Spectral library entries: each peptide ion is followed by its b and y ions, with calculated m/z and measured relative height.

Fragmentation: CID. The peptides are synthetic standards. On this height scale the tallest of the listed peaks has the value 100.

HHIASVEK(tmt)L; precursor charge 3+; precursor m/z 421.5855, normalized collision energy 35
230.1268 : 14 [b4²⁺],
273.6428 : 5 [b5²⁺],
309.7048 : 41 [y3²⁺],
323.1770 : 14 [b6²⁺],
359.2390 : 14 [y4²⁺],
387.6983 : 95 [b7²⁺],
388.2092 : 59 [b3],
402.7551 : 32 [y5²⁺],
459.2463 : 18 [b4],
489.3598 : 68 [y2],
546.2783 : 18 [b5],
566.3273 : 100 [b8²⁺],
618.4024 : 41 [y3],
645.3467 : 14 [b6]

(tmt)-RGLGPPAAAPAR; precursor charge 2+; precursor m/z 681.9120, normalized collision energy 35
327.1901 : 5 [y7²⁺],
343.2088 : 18 [y3],
386.2713 : 36 [b1],
404.2556 : 3 [b6²⁺],
414.2459 : 9 [y4],
439.7741 : 11 [b7²⁺],
443.2928 : 4 [b2],
460.7693 : 3 [y10²⁺],
475.2927 : 16 [b8²⁺],
485.2831 : 5 [y5],
489.2800 : 4 [y11²⁺],
510.8112 : 39 [b9²⁺],
556.3202 : 15 [y6],
559.3376 : 13 [b10²⁺],
594.8561 : 28 [b11²⁺],
613.3983 : 16 [b4],
653.3729 : 25 [y7],
710.4510 : 4 [b5],
750.4257 : 23 [y8],
807.4471 : 23 [y9],
878.5410 : 11 [b7],
920.5312 : 13 [y10],
949.5781 : 13 [b8],
977.5527 : 100 [y11],
1020.6152 : 45 [b9],
1117.6680 : 3 [b10],
1188.7051 : 52 [b11]

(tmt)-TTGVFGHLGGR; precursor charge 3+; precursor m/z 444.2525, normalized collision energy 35
175.1190 : 7 [y1],
232.1404 : 2 [y2],
270.1561 : 42 [y5²⁺],
289.1619 : 82 [y3],
298.6668 : 24 [y6²⁺],
331.2179 : 2 [b1],
372.2010 : 30 [y7²⁺],
402.2459 : 100 [y4],
421.7352 : 2 [y8²⁺],
432.2656 : 3 [b2],
450.2459 : 1 [y9²⁺],
465.2558 : 57 [b7²⁺],
489.2870 : 33 [b3],
500.7698 : 2 [y10²⁺],
521.7978 : 22 [b8²⁺],
539.3049 : 29 [y5],
550.3085 : 3 [b9²⁺],
578.8193 : 5 [b10²⁺],
588.3555 : 91 [b4],
596.3263 : 47 [y6],
735.4238 : 21 [b5],
743.3947 : 13 [y7],
792.4453 : 51 [b6],
929.5042 : 2 [b7]

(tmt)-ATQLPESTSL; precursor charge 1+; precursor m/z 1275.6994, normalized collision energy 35
402.2550 : 5 [b2],
530.3136 : 50 [b3],
633.3090 : 11 [y6],
643.3976 : 100 [b4],
740.4504 : 3 [b5],
746.3931 : 5 [y7],
869.4930 : 29 [b6],
874.4517 : 1 [y8],
956.5250 : 20 [b7],
975.4993 : 3 [y9],
1057.5728 : 27 [b8],
1144.6047 : 23 [b9]

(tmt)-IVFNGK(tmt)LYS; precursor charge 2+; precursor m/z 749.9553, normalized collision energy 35
343.2543 : 39 [b1],
442.3227 : 32 [b2],
455.7634 : 1 [y6²⁺],
529.2976 : 3 [y7²⁺],
559.3604 : 61 [b6²⁺],
578.8318 : 2 [y8²⁺],
589.3911 : 16 [b3],
615.9023 : 100 [b7²⁺],
697.4340 : 97 [b8²⁺],
703.4340 : 17 [b4],
739.4551 : 3 [y4],
760.4555 : 2 [b5],
796.4766 : 19 [y5],
910.5195 : 24 [y6],
1057.5880 : 52 [y7],
1156.6564 : 62 [y8]